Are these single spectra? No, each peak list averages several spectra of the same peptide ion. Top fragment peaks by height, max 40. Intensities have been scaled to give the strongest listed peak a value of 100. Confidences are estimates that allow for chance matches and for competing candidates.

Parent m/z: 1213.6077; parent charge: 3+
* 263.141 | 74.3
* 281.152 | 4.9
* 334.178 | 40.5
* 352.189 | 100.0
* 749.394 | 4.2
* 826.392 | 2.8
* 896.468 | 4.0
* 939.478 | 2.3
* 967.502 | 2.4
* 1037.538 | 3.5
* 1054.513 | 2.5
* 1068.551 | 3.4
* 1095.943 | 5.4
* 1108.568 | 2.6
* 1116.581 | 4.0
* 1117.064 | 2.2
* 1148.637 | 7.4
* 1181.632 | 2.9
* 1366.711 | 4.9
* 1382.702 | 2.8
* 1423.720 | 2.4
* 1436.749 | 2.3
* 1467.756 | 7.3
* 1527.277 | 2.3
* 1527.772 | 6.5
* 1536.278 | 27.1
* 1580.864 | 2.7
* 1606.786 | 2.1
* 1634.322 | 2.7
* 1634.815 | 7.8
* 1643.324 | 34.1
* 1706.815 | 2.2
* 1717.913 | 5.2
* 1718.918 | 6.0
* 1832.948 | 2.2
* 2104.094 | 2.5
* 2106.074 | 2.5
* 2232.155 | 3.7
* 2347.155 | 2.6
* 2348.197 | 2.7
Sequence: Q[-17.0265]NKVDPQTGEVIDQGTLDHLTGQLTAFGEFIQR, 99%
Modifications: cyclisation to pyroglutamate on Q1 | Formula: C159H248N44O54 | Calculated mass: 3637.8013 Da | Matched intensity: 36% | Cleavages seen: 16 of 32 | Species: Escherichia coli | Order not shown by the fragments: Q1-K3, V4-D5, P6-Q7, T8-I12, G15-L17, G22-Q23, G28-R33
Annotated peaks: {"749.394": "y6", "896.468": "y7", "967.502": "y8", "1068.551": "y9", "1116.581": "y20++", "1181.632": "y10", "1366.711": "y12", "1423.720": "y26++", "1467.756": "y13", "1527.277": "y28-H2O++", "1527.772": "y28-NH3++", "1536.278": "y28++", "1580.864": "y14", "1634.322": "y30-H2O++", "1634.815": "y30-NH3++", "1643.324": "y30++", "1717.913": "y15", "1718.918": "y15 iso1", "1832.948": "y16", "2104.094": "y19", "2232.155": "y20", "2347.155": "y21", "2348.197": "y21 iso1"}

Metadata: Taxon: Escherichia coli. Fragmentation = HCD.